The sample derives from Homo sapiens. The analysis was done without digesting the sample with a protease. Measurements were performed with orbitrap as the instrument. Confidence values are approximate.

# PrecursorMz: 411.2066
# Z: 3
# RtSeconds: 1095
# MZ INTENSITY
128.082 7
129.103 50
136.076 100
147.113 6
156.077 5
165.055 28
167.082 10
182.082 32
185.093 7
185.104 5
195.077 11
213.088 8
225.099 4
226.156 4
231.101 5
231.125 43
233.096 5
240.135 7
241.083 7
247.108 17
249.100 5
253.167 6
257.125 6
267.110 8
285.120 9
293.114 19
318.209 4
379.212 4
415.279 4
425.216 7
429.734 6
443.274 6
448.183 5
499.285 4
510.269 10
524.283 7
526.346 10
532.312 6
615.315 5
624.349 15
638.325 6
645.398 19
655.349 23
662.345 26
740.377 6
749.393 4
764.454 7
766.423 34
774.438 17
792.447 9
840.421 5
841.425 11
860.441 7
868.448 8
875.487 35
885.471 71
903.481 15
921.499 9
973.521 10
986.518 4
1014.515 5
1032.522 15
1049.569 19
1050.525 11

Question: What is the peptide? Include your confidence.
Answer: EELRQKHEY
Conf.: almost certain, 99%
Close rivals: none

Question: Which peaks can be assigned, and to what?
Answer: y1 (182.082), y3 (448.183), y6 (860.441), y7 (973.521), b7 (921.499), b8 (1050.525), y2-H2O (293.114), b2-H2O (241.083), b4-H2O (510.269), b5-H2O (638.325), b6-H2O (766.423), b7-H2O (903.481), b8-H2O (1032.522), a2 (231.101), LRQK internal (526.346), Y immonium (136.076)

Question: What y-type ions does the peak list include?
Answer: y1, y3, y6 and y7.